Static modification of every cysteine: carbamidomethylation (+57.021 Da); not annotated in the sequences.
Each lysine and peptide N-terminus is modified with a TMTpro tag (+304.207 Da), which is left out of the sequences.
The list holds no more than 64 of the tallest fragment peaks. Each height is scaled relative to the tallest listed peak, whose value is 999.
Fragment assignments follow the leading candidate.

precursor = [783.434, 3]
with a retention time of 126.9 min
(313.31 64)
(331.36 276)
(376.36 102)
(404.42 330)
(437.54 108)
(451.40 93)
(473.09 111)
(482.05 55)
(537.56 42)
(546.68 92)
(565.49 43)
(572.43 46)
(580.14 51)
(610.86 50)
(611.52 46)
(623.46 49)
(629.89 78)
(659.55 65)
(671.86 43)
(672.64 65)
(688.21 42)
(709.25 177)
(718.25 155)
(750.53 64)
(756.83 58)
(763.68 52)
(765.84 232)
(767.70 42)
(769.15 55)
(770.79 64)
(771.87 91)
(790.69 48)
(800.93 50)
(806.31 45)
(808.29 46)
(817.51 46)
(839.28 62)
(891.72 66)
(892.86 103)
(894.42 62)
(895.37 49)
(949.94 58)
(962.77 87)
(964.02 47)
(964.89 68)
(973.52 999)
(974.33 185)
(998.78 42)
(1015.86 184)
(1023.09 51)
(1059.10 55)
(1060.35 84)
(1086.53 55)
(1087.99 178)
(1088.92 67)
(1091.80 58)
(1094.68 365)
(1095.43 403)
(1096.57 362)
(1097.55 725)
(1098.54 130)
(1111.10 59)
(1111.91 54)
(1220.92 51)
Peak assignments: 331.36 (y2+ +RR), 672.64 (y5+ +ILD), 1015.86 (y8+ +TLE), 404.42 (b1+ +V), 572.43 (b3+ +PA), 659.55 (b4+ +S), 790.69 (b5+ +M), 891.72 (b6+ +T), 962.77 (b7+ +A), 1091.80 (b8+ +E), 546.68 (b8++), 1220.92 (b9+ +E), 718.25 (b11++ +LT), 839.28 (b13++ +LE), 1087.99 (b17++), 313.31 (y2-H2O+), 998.78 (y8-NH3+), 709.25 (b11-H2O++), 765.84 (b12-H2O++), 376.36 (a1+)
Candidates, best first: {"VPASMTAEELTLEILDRR": "99%"}
Mods: only the fixed ones | Chemical formula: C95[13C]7H175N25[15N]2O33S | Calculated mass: 2347.2742 Da | Matched intensity: 31% | Bonds covered: 13 of 17 | Protein match: Arf-GAP with Rho-GAP domain, ANK repeat and PH domain-containing protein 1 (ARAP1, Q96P48) | Position in protein: 1193-1210 | Neutral mass: 2347.280 Da

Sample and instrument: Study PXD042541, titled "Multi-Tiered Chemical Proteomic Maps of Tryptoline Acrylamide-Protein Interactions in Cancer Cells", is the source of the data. The sample analysed here came from Homo sapiens. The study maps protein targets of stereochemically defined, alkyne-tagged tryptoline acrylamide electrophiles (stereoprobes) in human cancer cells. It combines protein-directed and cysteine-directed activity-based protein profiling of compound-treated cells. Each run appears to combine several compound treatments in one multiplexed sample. Recorded for this sample: strain: Ramos; material: cells. Protease: trypsin. Fragmentation = CID. Fragments were measured at unit resolution, so match them within 0.5 m/z.